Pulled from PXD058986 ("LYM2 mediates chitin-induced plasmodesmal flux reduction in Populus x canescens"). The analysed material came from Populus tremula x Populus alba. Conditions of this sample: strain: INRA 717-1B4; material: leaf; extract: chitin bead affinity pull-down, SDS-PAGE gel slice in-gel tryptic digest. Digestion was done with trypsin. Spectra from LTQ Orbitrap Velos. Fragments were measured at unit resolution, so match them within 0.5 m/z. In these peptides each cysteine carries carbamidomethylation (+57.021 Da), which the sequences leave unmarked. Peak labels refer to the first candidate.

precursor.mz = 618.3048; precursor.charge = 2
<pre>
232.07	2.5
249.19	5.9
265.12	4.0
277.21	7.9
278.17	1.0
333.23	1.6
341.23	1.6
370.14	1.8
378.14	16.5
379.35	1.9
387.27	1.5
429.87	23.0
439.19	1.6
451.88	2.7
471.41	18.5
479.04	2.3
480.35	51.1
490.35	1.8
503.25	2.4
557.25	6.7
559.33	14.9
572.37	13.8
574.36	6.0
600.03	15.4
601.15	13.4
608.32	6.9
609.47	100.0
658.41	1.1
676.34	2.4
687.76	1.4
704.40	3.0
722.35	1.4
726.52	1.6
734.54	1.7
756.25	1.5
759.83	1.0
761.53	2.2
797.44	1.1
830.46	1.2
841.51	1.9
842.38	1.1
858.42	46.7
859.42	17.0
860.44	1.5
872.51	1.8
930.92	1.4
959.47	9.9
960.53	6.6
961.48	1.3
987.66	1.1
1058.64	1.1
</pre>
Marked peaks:
ion	m/z
y2 +GR	232.07
y5 +GVD	503.25
y7 +NS	704.40
y8 +G	761.53
y9 +P	858.42
y9(2+)	429.87
y10 +T	959.47
y10(2+)	480.35
b2 +LY	277.21
b3 +T	378.14
y6-18	572.37
y10-18(2+)	471.41
a2	249.19
p-18(2+)	609.47
y9 iso1	859.42
y10 iso1	960.53
Peptide call: LYTPGNSGVDGR
Certainty: 99%
Modified residues: none | Elemental formula: C52H82N16O19 | Bond coverage: 6 of 11 | Measured neutral mass: 1234.595 Da | Residues whose order the peaks leave open: L1-Y2, N6-S7, G8-D10, G11-R12